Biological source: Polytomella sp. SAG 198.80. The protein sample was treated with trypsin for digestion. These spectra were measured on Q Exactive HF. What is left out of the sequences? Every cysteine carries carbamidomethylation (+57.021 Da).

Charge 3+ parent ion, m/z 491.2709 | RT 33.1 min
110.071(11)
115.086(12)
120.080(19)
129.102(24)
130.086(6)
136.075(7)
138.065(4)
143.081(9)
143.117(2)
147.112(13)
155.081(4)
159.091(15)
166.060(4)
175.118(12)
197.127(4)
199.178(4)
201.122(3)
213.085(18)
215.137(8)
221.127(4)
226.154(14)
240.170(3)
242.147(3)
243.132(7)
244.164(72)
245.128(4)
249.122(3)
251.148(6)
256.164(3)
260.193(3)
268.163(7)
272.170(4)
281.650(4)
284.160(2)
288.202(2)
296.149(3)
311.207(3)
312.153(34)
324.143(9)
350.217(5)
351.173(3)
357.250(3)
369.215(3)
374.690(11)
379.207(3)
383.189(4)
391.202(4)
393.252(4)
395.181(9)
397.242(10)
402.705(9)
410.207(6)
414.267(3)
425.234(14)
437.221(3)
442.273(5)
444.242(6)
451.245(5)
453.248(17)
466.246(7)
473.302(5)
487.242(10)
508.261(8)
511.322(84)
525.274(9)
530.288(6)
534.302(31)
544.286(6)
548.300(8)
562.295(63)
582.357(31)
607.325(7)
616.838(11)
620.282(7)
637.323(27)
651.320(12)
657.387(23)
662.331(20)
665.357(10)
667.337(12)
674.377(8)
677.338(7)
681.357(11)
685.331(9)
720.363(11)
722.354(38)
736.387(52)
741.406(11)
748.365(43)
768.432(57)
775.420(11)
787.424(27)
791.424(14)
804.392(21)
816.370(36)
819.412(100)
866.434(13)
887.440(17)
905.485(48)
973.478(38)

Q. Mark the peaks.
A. 147.112: y1, 244.164: y2, 357.250: y3, 414.267: y4, 511.322: y5, 256.164: y5²⁺, 582.357: y6, 768.432: y7, 905.485: y8, 453.248: y8²⁺, 616.838: y11²⁺, 665.357: y12²⁺, 143.081: b2, 129.102: y1-H2O, 130.086: y1-NH3, 226.154: y2-H2O, 397.242: y4-NH3, 115.086: a2, 268.163: internal PGL, 312.153: internal PDV, 350.217: internal VIH, 383.189: internal APDV, 395.181: internal HWA, 425.234: internal PDVI, 508.261: internal IHWA, 562.295: internal PDVIH, 110.071: immonium H, 159.091: immonium W

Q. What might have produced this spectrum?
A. AAPDVIHWAPGLPK
Reliability: firm
Other candidates: n/a

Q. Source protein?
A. Acetyl-coenzyme A synthetase (PPAR00522_LOCUS11893, A0A6U0VSC6, Polytomella parva), residues 613 to 626; the same sequence is also encoded elsewhere (other genes: 1).

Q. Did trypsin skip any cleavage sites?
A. None were missed.

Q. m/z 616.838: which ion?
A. It is y11²⁺ at m/z 616.838: the last 11 residues (DVIHWAPGLPK), charge 2+.

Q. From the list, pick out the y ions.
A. y1, y2, y3, y4, y5, y6, y7, y8, y11 and y12.